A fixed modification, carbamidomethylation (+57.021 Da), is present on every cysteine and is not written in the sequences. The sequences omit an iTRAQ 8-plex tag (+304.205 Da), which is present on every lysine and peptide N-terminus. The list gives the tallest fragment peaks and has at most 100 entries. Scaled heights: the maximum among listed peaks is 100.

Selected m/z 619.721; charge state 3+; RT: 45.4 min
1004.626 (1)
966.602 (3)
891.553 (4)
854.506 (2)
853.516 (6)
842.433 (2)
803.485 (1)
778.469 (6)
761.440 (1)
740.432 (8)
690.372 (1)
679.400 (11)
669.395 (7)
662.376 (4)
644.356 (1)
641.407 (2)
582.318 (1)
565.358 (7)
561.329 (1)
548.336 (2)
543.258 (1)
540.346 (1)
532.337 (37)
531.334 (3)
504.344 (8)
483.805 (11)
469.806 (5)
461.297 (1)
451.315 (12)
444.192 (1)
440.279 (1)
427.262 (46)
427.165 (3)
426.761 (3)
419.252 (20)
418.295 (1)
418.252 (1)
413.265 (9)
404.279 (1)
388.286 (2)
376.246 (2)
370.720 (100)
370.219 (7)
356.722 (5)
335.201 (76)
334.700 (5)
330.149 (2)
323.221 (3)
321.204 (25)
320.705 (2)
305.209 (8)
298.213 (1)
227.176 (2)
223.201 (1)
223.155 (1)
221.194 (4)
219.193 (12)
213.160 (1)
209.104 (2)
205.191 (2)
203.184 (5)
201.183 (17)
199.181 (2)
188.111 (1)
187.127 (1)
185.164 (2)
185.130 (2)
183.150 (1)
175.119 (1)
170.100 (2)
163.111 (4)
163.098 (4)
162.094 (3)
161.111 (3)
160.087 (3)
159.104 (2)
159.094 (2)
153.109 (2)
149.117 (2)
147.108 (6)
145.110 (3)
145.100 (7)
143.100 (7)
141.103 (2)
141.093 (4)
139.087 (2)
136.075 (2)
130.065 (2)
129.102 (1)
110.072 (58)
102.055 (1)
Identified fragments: imm. H = 110.072, internal AL = 185.130, internal LV-CO = 185.164, internal LI-CO = 199.181, internal HA = 209.104, internal LV = 213.160, internal LI = 227.176, internal ALI = 298.213, cleaved tag = 305.209, b3^2 = 335.201, b4^2 = 370.720, b5-H2O^2 = 418.252, b1 = 419.252, b5^2 = 427.262, y1 = 451.315, b6^2 = 483.805, a2 = 504.344, b7-H2O^2 = 531.334, b2 = 532.337, b7^2 = 540.346, y2-NH3 = 548.336, y2 = 565.358, y3-NH3 = 662.376, b3 = 669.395, y3 = 679.400, b4 = 740.432, y4-NH3 = 761.440, y4 = 778.469, b5 = 853.516, y5 = 891.553, b6 = 966.602, y6 = 1004.626
Ranked matches:
#1 NLHALILVNNK (confidence 99%)
Monoisotopic mass: 1856.1457 Da; Explained intensity: 69%; Cleavages seen: 10 of 10; Organism: Homo sapiens; Residues the ladder does not order: none

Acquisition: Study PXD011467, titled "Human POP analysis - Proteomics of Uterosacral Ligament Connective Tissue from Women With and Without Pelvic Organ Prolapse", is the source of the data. Derived from Homo sapiens. Experimental condition: material: uterosacral ligament connective tissue. Protease for the digest: trypsin. These spectra were measured on Q Exactive.